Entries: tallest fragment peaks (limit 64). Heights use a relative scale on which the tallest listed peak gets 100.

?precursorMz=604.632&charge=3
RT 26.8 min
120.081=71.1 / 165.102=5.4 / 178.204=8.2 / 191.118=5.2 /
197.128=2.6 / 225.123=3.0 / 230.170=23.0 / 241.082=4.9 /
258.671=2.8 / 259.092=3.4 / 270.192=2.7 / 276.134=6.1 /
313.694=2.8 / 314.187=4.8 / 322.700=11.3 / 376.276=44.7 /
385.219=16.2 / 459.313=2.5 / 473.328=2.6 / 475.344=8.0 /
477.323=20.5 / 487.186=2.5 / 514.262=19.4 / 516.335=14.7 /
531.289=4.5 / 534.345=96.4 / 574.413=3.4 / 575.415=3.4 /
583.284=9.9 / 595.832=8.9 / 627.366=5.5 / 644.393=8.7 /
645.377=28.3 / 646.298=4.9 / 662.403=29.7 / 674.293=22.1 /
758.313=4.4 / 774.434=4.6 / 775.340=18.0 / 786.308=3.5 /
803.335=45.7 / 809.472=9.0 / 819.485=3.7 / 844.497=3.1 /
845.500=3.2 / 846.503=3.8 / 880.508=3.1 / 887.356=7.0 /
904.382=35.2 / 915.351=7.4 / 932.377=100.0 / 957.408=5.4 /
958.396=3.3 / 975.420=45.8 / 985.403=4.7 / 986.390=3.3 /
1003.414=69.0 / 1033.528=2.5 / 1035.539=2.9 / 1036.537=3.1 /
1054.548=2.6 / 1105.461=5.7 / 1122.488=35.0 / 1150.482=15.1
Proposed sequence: RLDEC(+57.02)EEAFQGTK(+229.16), probability 99%
Mods: carbamidomethylation on C5 and a TMT 6/10/11-plex tag on K13 | Molecular formula: C73[13C]4H123N20[15N]O27S | Theoretical neutral mass: 1810.8723 Da | Intensity explained: 86% | Bonds covered: 11 of 12 | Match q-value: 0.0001 | Species: Mus musculus | Order not fixed by the main ion series: R1-L2
Fragment ions: imm(F) at 120.081 | cleaved tag at 230.170 | int EE-H2O at 241.082 | y3-H2O++ at 258.671 | int EE at 259.092 | b2 at 270.192 | int FQ at 276.134 | y4-H2O++ at 322.700 | y1 at 376.276 | b3 at 385.219 | y2-H2O at 459.313 | y2 at 477.323 | b4 at 514.262 | y3-H2O at 516.335 | y3 at 534.345 | y4-H2O at 644.393 | y4-NH3 at 645.377 | a5 at 646.298 | y4 at 662.403 | b5 at 674.293 | a6 at 775.340 | b6-NH3 at 786.308 | b6 at 803.335 | y5 at 809.472 | y6 at 880.508 | a7 at 904.382 | b7-NH3 at 915.351 | b7 at 932.377 | a8 at 975.420 | b8-H2O at 985.403 | b8-NH3 at 986.390 | b8 at 1003.414 | a9 at 1122.488 | b9 at 1150.482

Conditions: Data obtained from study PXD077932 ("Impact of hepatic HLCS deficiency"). The specimen is from Mus musculus. Sample conditions: run type: fraction series; material: liver; genotype: Hlcs floxed; time: 24 h fasted; tmt mix: eGFP-injected control and iCre-injected Hlcs liver knockout; fraction: 2. The digesting enzyme was trypsin. Instrument: Orbitrap Fusion Lumos (fragmentation by HCD).